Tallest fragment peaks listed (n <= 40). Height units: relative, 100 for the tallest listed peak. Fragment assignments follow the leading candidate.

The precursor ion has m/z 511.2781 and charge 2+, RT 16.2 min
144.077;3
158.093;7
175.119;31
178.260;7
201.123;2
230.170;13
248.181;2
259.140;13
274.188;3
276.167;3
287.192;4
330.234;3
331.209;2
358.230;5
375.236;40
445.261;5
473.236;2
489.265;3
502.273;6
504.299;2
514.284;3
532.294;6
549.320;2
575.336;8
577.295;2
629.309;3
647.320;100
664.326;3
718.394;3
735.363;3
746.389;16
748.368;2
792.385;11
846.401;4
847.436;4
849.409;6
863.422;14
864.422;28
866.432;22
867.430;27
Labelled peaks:
  175.119 y1 +R
  276.167 y2 +T
  375.236 y3 +V
  577.295 y5 +SD
  664.326 y6 +S
  735.363 y7 +A
  287.192 b1 +(tmt)-G
  358.230 b2 +A
  445.261 b3 +S
  532.294 b4 +S
  647.320 b5 +D
  746.389 b6 +V
  847.436 b7 +T
  158.093 y1-NH3
  259.140 y2-NH3
  473.236 y4-NH3
  514.284 b4-H2O
  629.309 b5-H2O
  330.234 a2
  504.299 a4
  718.394 a6
  502.273 precursor-H2O^2
  201.123 VT internal
  230.170 tag ion
Shortlist:
1. (tmt)-GASSDVTR | very high, 99%
Molecular formula: C38[13C]4H73N12[15N]O16
Error: +1.3 ppm
Intensity explained: 66%
Backbone bonds with an ion: 7 of 7
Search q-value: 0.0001
Neutral mass: 1020.542 Da

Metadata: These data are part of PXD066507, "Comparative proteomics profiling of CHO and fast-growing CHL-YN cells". The sample comes from Cricetulus griseus. Experimental condition: tmt channels: CHO-K1-IgG cells, CHL-YN-IgG cells, lung tissue (triplicates); fraction: 24. Enzyme: trypsin. The fragmentation method was HCD, and the measurements were made on Orbitrap Fusion Lumos.